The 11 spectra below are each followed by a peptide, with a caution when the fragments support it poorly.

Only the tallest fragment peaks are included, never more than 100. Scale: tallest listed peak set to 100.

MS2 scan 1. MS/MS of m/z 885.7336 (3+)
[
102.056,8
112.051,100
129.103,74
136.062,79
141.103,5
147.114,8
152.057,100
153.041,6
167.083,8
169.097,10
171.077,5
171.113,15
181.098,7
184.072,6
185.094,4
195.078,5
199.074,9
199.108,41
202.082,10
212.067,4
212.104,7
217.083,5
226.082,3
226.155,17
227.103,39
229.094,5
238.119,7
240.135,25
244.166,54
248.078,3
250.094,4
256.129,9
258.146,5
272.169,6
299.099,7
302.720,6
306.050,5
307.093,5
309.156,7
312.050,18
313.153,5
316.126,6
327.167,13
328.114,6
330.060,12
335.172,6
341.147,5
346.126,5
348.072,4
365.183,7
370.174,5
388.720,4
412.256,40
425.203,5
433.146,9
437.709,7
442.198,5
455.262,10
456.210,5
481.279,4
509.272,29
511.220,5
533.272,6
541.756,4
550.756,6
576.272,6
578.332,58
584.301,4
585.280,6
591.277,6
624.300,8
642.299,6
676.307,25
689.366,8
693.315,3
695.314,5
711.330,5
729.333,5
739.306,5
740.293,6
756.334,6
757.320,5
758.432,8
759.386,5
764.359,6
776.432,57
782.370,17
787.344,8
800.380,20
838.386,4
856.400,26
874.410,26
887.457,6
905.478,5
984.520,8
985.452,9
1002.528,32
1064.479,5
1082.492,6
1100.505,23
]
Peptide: ESEKPASAPTNGASNNPEPTPS[Phospho]PAPK (very high, 99%)
Monoisotopic mass: 2654.1861 Da | Explained intensity: 47% | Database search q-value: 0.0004 | Source protein: Ser/Thr protein phosphatase (NCU09861, V5IL20)
Matched peaks: 102.056: a1, 129.103: y1-H2O, 147.114: y1, 199.074: b2-H2O, 217.083: b2, 226.155: y2-H2O, 238.119: internal-PAS-H2O, 244.166: y2, 256.129: internal-PAS, 313.153: internal-PTN, 316.126: internal-SNN, 327.167: internal-PASA, 328.114: b3-H2O, 341.147: internal-NPE, 346.126: b3, 370.174: internal-PTNG, 388.720: y8-H3PO4++, 412.256: y4, 425.203: internal-PEPT, 433.146: internal-PS[Phospho]PA, 437.709: y8++, 456.210: b4-H2O, 481.279: y5-H3PO4, 541.756: y10-H2O++, 550.756: y10++, 576.272: b12-H2O++, 578.332: y6-H3PO4, 585.280: b12++, 624.300: b6-H2O, 676.307: y6, 711.330: b7-H2O, 776.432: y8-H3PO4, 782.370: b8-H2O, 800.380: b8, 856.400: y8-H2O, 874.410: y8, 905.478: y9-H3PO4, 985.452: y9-H2O, 1002.528: y10-H3PO4, 1082.492: y10-H2O, 1100.505: y10

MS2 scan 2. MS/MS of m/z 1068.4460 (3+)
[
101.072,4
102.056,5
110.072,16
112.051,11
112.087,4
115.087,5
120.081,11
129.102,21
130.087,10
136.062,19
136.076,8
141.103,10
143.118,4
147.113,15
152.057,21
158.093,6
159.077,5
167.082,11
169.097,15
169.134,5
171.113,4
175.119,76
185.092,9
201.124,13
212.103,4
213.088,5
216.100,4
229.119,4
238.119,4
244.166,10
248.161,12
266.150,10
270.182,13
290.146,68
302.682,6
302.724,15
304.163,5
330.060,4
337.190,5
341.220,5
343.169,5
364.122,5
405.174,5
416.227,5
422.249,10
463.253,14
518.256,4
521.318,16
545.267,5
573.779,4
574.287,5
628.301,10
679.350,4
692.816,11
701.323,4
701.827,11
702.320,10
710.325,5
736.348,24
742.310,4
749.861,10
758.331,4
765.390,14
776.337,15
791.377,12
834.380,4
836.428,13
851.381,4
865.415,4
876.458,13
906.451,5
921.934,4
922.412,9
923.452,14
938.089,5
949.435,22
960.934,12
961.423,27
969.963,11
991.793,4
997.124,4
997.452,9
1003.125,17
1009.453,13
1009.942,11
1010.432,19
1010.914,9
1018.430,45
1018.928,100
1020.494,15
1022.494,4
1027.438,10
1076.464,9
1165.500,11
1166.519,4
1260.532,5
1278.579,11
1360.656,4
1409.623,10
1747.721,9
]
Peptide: VPS[Phospho]RVPSS[Phospho]VGEEGDHTMINEADGSESQTK (very low, 30%) / VPS[Phospho]RVPS[Phospho]SVGEEGDHTMINEADGSESQTK (very low, 30%) / VPS[Phospho]RVPSSVGEEGDHT[Phospho]MINEADGSESQTK (very low, 25%)
Localization is not certain.
Source protein: ATP-dependent bile acid permease (NCU03591, Q7S770)
Matched peaks for the leading candidate: 101.072: imm(Q), 102.056: imm(E), 110.072: imm(H), 112.087: imm(R-NH3), 129.102: y1-H2O, 130.087: y1-NH3, 147.113: y1, 169.134: a2, 248.161: y2, 266.150: b3-H3PO4, 422.249: b4-H3PO4, 463.253: y4, 521.318: b5-H3PO4, 574.287: y5-H2O, 736.348: y7, 851.381: y8, 922.412: y9, 1010.914: b18-H2O++, 1165.500: y11, 1278.579: y12, 1409.623: y13

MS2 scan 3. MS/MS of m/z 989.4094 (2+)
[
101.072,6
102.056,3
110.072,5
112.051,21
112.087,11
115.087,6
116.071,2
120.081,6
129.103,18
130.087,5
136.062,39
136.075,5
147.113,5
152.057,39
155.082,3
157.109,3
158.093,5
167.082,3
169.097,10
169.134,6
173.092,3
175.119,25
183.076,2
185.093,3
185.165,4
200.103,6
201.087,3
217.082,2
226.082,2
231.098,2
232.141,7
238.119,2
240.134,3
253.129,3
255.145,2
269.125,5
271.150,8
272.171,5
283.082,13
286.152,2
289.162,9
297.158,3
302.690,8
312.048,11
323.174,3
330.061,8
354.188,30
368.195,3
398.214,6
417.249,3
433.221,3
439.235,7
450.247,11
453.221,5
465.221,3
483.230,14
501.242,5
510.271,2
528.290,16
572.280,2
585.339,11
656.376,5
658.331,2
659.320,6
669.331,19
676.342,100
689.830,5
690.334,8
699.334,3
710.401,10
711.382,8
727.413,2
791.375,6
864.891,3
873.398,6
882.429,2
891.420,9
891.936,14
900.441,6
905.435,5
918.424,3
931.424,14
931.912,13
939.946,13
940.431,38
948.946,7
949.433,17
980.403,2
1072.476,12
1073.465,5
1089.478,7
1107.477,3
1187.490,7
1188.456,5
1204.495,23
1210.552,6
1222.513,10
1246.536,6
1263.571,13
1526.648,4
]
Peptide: RNT[Phospho]GGNQYTDDPEFQR (moderate, 75%) / RNTGGNQYT[Phospho]DDPEFQR (very low, 10%)
Localization is not certain.
Source protein: Syntaxin (NCU06777, Q1K8Z3)
Matched peaks for the leading candidate: 101.072: imm(Q), 102.056: imm(E), 112.087: imm(R-NH3), 120.081: imm(F), 136.075: imm(Y), 157.109: y1-H2O, 158.093: y1-NH3, 175.119: y1, 271.150: b2, 286.152: y2-NH3, 354.188: b3-H3PO4, 433.221: y3-NH3, 450.247: y3, 658.331: y5-H2O, 659.320: y5-NH3, 676.342: y5, 791.375: y6, 873.398: b8-H3PO4, 940.431: precursor-H3PO4++, 980.403: precursor-H2O++, 1089.478: b10-H3PO4, 1204.495: b11-H3PO4, 1526.648: y13

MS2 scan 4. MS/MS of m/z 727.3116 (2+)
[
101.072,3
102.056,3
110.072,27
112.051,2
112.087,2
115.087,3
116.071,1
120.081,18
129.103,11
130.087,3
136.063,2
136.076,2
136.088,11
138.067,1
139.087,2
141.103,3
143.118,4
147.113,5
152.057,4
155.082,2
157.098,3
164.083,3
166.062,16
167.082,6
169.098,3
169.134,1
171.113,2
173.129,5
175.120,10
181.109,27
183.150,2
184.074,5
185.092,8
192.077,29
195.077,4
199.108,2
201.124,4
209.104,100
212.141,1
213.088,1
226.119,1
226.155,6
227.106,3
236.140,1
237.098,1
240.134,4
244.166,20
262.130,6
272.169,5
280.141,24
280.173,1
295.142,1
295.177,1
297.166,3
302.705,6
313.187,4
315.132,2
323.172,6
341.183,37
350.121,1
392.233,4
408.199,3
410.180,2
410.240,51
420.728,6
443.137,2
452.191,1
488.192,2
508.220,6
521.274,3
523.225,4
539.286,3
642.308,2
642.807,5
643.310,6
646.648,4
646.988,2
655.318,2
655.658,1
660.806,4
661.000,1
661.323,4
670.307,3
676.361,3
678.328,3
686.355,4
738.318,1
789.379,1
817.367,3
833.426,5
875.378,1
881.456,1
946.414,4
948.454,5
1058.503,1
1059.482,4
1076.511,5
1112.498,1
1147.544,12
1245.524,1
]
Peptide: AHAQDFFEPS[Phospho]PK (very high, 99%)
Monoisotopic mass: 1452.6075 Da | Explained intensity: 59% | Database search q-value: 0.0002 | Source protein: Zinc knuckle-domain-containing protein (NCU01017, Q1K8D2)
Matched peaks: 101.072: imm(Q), 102.056: imm(E), 110.072: imm(H), 120.081: imm(F), 129.103: y1-H2O, 130.087: y1-NH3, 147.113: y1, 181.109: a2, 209.104: b2, 226.155: y2-H2O, 244.166: y2, 262.130: b3-H2O, 280.141: b3, 313.187: y3-H3PO4, 315.132: internal-AQD, 408.199: b4, 410.240: y4-H3PO4, 452.191: internal-HAQD, 508.220: y4, 523.225: b5, 539.286: y5-H3PO4, 642.807: y11-H3PO4++, 643.310: y11-H3PO4++ isotope, 678.328: precursor-H3PO4++, 686.355: y6-H3PO4, 817.367: b7, 833.426: y7-H3PO4, 946.414: b8, 948.454: y8-H3PO4, 1076.511: y9-H3PO4, 1147.544: y10-H3PO4, 1245.524: y10

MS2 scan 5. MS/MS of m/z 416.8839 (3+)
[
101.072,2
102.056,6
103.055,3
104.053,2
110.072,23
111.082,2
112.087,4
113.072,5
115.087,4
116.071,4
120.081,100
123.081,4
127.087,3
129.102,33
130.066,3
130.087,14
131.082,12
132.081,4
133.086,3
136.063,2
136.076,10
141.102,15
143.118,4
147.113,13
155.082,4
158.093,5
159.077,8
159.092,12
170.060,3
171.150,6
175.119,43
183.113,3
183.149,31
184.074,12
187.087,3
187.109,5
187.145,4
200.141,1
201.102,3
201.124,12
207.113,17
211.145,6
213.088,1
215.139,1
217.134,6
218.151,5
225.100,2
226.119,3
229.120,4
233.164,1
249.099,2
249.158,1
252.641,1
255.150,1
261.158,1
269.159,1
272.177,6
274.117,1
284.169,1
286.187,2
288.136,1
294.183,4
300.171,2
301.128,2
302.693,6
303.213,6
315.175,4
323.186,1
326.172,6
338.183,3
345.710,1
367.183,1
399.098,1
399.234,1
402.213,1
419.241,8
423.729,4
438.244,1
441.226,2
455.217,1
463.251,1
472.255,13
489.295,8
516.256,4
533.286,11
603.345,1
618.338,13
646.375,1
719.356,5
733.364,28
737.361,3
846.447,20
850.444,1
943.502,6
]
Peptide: ASFPLDEWKR (very high, 99%)
Monoisotopic mass: 1247.6299 Da | Explained intensity: 54% | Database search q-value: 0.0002 | Source protein: Elongation factor 1-gamma (NCU03826, Q7S7R7)
Matched peaks: 102.056: imm(E), 112.087: imm(R-NH3), 120.081: imm(F), 131.082: a2, 158.093: y1-NH3, 159.077: b2, 159.092: imm(W), 175.119: y1, 183.149: internal-PL-CO, 201.124: internal-LD-CO, 211.145: internal-PL, 229.120: internal-LD, 286.187: y2-NH3, 288.136: b3-H2O, 303.213: y2, 315.175: y7+++, 326.172: internal-PLD, 367.183: y5++, 423.729: y6++, 455.217: internal-PLDE, 463.251: y7-H2O++, 472.255: y7++, 489.295: y3, 618.338: y4, 733.364: y5, 846.447: y6, 943.502: y7

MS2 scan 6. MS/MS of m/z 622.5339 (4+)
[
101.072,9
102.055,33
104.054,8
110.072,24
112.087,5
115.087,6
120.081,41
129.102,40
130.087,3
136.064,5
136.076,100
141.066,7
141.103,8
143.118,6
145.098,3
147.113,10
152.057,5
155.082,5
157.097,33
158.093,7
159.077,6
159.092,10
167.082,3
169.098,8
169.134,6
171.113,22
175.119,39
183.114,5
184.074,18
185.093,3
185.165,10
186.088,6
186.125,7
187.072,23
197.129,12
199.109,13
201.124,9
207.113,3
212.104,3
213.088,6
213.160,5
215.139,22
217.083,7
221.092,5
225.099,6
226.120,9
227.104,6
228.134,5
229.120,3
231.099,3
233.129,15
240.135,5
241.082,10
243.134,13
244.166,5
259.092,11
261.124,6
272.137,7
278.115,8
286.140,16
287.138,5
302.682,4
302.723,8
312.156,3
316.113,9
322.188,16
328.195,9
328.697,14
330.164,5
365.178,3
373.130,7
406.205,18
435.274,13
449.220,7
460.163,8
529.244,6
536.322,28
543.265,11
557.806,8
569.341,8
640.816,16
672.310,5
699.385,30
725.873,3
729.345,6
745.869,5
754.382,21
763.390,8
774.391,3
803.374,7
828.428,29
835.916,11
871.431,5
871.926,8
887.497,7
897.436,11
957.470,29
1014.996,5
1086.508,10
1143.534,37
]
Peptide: TPYGGATAYGGIGSRT[Phospho]PAWHSGSR (low, 55%) / TPYGGATAYGGIGS[Phospho]RTPAWHSGSR (low, 45%)
Localization is not certain.
Source protein: Transcription elongation factor spt5 (trf-3, Q7S3C4)
Matched peaks for the leading candidate: 110.072: imm(H), 112.087: imm(R-NH3), 136.076: imm(Y), 158.093: y1-NH3, 159.092: imm(W), 171.113: a2, 175.119: y1, 186.088: internal-GGA, 199.109: b2, 228.134: internal-GGI, 272.137: y5++, 278.115: internal-YGG, 287.138: internal-GGAT, 365.178: y6++, 406.205: y4, 449.220: y8++, 529.244: b6-H2O, 543.265: y5, 640.816: y12-H3PO4++, 725.873: y14-H3PO4++, 729.345: y6, 754.382: y15-H3PO4++, 803.374: y15++, 835.916: y16-H3PO4++, 871.431: y17-H3PO4++, 871.926: y17-H3PO4++ isotope, 897.436: y8, 957.470: y19-H3PO4++

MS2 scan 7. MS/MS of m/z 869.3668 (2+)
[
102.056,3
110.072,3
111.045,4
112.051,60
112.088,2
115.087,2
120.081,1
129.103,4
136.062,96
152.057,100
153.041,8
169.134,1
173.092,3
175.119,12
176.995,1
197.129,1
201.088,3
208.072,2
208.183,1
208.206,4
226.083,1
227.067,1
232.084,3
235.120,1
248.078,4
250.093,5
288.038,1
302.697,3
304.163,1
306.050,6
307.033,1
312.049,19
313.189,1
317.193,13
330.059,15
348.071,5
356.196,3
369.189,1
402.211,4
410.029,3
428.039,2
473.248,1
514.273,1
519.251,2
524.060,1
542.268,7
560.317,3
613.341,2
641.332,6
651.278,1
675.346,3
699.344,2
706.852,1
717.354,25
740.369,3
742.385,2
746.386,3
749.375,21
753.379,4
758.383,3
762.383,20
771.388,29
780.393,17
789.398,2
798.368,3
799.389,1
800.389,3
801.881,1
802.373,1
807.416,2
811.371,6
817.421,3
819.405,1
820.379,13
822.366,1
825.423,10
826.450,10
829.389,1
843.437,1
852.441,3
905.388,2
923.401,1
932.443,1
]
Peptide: SASRAS[Phospho]VTT[Phospho]PTSDAAR (moderate, 80%) / SASRASVT[Phospho]T[Phospho]PTSDAAR (very low, 5%)
Localization is not certain.
Source protein: ELK domain-containing protein (NCU04826, Q7S6K9)
Matched peaks for the leading candidate: 112.088: imm(R-NH3), 175.119: y1, 317.193: y3, 402.211: b4, 473.248: b5, 519.251: y5, 542.268: b6-H3PO4, 641.332: b7-H3PO4, 699.344: y7-H2O, 717.354: y7, 742.385: b8-H3PO4, 800.389: y8-H3PO4, 820.379: precursor-H3PO4++, 923.401: b9-H3PO4

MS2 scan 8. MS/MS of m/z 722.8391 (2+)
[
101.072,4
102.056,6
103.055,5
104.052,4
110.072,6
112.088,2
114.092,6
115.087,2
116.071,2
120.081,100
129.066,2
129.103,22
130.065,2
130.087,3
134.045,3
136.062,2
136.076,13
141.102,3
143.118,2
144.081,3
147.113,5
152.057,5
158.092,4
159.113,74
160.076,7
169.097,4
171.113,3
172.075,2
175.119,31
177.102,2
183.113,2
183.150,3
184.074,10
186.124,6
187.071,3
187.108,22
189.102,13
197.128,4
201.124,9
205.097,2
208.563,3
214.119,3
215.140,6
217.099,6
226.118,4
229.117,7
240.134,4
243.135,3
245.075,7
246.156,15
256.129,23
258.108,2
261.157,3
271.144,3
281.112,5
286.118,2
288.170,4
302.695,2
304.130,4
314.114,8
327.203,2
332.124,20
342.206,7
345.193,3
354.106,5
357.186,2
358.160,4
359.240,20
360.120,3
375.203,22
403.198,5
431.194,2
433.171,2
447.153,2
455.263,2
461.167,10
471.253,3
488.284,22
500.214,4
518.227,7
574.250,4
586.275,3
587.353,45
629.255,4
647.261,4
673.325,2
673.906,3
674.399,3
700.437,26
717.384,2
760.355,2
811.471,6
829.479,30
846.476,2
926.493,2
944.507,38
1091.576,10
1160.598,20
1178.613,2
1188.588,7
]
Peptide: SVS[Phospho]FDEIVEIAR (high, 95%)
Monoisotopic mass: 1443.6647 Da | Explained intensity: 64% | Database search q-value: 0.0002 | Source protein: Large ribosomal subunit protein uL11 (rpl-12, Q9C285)
Matched peaks: 102.056: imm(E), 112.088: imm(R-NH3), 120.081: imm(F), 158.092: y1-NH3, 159.113: a2, 169.097: b2-H2O, 175.119: y1, 187.108: b2, 201.124: internal-VE-CO, 215.140: internal-EI-CO, 229.117: internal-VE, 243.135: internal-EI, 245.075: internal-DE, 246.156: y2, 256.129: b3-H3PO4, 342.206: y6-NH3++, 354.106: b3, 358.160: internal-DEI, 359.240: y3, 403.198: b4-H3PO4, 471.253: y4-NH3, 488.284: y4, 518.227: b5-H3PO4, 587.353: y5, 700.437: y6, 760.355: b7-H3PO4, 811.471: y7-H2O, 829.479: y7, 926.493: y8-H2O, 944.507: y8, 1091.576: y9, 1160.598: y10-H3PO4

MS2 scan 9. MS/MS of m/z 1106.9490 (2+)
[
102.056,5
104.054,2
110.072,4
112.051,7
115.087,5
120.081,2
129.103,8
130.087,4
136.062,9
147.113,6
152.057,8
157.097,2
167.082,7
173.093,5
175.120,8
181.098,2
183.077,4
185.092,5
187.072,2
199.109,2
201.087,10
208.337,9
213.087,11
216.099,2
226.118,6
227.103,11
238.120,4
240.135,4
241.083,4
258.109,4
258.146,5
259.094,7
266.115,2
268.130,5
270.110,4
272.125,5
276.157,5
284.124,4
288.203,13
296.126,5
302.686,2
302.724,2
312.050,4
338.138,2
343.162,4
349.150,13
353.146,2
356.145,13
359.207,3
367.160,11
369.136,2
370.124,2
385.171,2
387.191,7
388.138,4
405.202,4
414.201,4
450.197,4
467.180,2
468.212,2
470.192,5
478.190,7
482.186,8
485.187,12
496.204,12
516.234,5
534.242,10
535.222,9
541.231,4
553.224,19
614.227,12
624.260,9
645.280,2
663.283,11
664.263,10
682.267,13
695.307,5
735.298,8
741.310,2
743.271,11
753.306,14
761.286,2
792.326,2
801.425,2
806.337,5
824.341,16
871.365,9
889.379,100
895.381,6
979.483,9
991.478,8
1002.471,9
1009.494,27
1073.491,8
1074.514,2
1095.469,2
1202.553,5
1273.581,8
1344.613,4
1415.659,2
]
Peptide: EATT[Phospho]EGEAAAEAIPEEEEEK (low, 50%) / EAT[Phospho]TEGEAAAEAIPEEEEEK (low, 50%)
Localization is not certain.
Source protein: Hyaluronan/mRNA-binding protein domain-containing protein (NCU00225, Q7RZY6)
Matched peaks for the leading candidate: 102.056: a1, 129.103: y1-H2O, 130.087: y1-NH3, 147.113: y1, 173.093: a2, 183.077: b2-H2O, 201.087: b2, 258.109: internal-GEA, 258.146: y2-H2O, 272.125: internal-EAA, 276.157: y2, 284.124: b3-H2O, 338.138: internal-PEE-H2O, 343.162: internal-EAAA, 356.145: internal-PEE, 370.124: internal-EEE-H2O, 385.171: b4-H3PO4, 387.191: y3-H2O, 388.138: internal-EEE, 405.202: y3, 485.187: internal-PEEE, 516.234: y4-H2O, 534.242: y4, 614.227: internal-PEEEE, 645.280: y5-H2O, 663.283: y5, 743.271: internal-PEEEEE, 792.326: y6, 871.365: y7-H2O, 889.379: y7, 1002.471: y8, 1073.491: y9, 1202.553: y10, 1273.581: y11, 1344.613: y12, 1415.659: y13

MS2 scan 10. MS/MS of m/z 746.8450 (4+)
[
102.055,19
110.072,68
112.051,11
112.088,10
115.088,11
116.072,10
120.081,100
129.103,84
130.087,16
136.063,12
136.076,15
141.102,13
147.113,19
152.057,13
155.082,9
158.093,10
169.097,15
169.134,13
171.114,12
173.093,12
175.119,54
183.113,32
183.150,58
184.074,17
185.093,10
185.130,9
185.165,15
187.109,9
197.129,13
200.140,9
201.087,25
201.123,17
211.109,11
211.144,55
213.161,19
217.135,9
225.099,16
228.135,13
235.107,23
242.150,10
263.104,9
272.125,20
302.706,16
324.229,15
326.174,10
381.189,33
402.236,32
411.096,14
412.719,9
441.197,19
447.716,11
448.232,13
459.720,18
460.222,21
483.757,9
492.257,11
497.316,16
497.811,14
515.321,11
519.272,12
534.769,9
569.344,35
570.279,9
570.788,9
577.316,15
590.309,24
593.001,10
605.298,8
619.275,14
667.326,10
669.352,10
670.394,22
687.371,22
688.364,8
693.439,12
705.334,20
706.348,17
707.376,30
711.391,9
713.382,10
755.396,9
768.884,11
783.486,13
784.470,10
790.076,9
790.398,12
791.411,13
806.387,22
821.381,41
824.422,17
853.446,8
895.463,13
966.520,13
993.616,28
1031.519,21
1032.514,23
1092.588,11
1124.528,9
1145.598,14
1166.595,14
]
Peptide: [Acetyl]-S[Phospho]VKEHHS[Phospho]TVGAIAEAVAEAAHGDLPGTK (low, 55%) / [Acetyl]-S[Phospho]VKEHHST[Phospho]VGAIAEAVAEAAHGDLPGTK (very low, 25%) / [Acetyl]-SVKEHHS[Phospho]T[Phospho]VGAIAEAVAEAAHGDLPGTK (very low, 10%)
Localization is not certain.
Source protein: Woronin sorting complex protein (wsc, U9W802)
Matched peaks for the leading candidate: 102.055: imm(E), 110.072: imm(H), 116.072: y2-NH3++, 129.103: y1-H2O, 130.087: y1-NH3, 147.113: y1, 211.109: b2-H3PO4, 402.236: y4, 412.719: y8++, 448.232: y9++, 483.757: y10++, 497.316: y5-H2O, 515.321: y5, 605.298: b5-H3PO4, 619.275: b11-H3PO4++, 669.352: y7-H2O, 687.371: y7, 768.884: y16++, 824.422: y8, 895.463: y9, 1166.595: y12

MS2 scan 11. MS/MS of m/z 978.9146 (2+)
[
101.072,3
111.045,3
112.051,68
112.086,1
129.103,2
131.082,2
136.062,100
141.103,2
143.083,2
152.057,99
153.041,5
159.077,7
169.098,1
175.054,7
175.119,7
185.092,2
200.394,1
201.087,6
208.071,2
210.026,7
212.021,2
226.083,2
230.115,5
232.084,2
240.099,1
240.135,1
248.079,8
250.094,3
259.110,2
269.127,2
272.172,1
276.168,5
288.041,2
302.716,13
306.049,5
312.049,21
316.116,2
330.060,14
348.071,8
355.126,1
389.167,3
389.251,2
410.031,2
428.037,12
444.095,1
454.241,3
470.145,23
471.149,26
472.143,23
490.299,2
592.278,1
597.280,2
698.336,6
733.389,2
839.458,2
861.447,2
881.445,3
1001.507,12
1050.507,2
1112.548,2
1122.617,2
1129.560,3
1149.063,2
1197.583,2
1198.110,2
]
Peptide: SAAEDGAQQGT[Phospho]QNETLTR (high, 90%)
Monoisotopic mass: 1955.8222 Da | Explained intensity: 9% | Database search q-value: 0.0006 | Source protein: Tropomyosin (tpm, V5ILA3)
Matched peaks: 101.072: imm(Q), 112.086: imm(R-NH3), 131.082: a2, 159.077: b2, 175.119: y1, 230.115: b3, 276.168: y2, 389.251: y3, 490.299: y4, 733.389: y6, 861.447: y7, 1001.507: y9-H3PO4, 1129.560: y10-H3PO4

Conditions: The sample analysed here came from Neurospora crassa. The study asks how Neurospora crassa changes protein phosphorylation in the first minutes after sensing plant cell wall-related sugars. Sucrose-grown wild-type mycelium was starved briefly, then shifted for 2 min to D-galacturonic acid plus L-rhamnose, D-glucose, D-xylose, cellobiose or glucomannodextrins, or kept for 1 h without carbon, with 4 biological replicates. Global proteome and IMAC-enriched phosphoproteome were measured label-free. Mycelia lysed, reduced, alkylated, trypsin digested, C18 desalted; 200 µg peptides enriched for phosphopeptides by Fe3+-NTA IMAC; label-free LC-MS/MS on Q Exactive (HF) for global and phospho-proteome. Proteolysis was carried out with trypsin.